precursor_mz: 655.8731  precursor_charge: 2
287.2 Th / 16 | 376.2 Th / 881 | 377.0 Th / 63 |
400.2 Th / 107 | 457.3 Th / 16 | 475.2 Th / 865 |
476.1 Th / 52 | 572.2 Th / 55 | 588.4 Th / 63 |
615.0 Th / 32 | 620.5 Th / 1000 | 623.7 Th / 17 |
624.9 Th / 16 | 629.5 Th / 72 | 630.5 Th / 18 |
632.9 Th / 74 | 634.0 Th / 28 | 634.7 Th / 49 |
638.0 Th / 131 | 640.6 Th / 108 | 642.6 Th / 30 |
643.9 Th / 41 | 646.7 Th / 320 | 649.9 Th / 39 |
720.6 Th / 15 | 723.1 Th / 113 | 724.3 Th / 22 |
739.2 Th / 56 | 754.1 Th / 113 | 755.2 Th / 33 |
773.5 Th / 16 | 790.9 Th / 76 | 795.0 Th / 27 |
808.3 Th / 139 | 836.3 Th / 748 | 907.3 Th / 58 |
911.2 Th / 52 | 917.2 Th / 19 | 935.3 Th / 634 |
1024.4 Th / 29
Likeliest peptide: [+229.1629]-GLGDC[+47.9847]LVK[+229.1629]
Estimated probability: 90%
Formula: C50[13C]8H101N11[15N]2O18S; Theoretical neutral mass: 1309.7317 Da; Mass error: -0.1 ppm; Intensity explained: 68%; Protein match: ADP/ATP translocase 2 (Slc25a5, P51881); Location: 156-163; Organism: Mus musculus; Order not shown by the fragments: G3-D4
Fragment annotation: y1 376.2; y2 475.2; b6 836.3; b7 935.3; precursor-H2O^2 646.7; a6 808.3; b5 723.1; b2 400.2; y3 588.4; y1 M+1 377.0; a7 907.3; y4 739.2; b4 572.2; y6 911.2; y2 M+1 476.1; y7 1024.4; b5 M+1 724.3

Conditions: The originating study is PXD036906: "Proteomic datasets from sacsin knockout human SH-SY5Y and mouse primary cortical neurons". Sample species: Mus musculus. Peptides were produced with trypsin as the protease. Acquired with CID fragmentation. The fragment scans are low resolution (about ±0.5 m/z).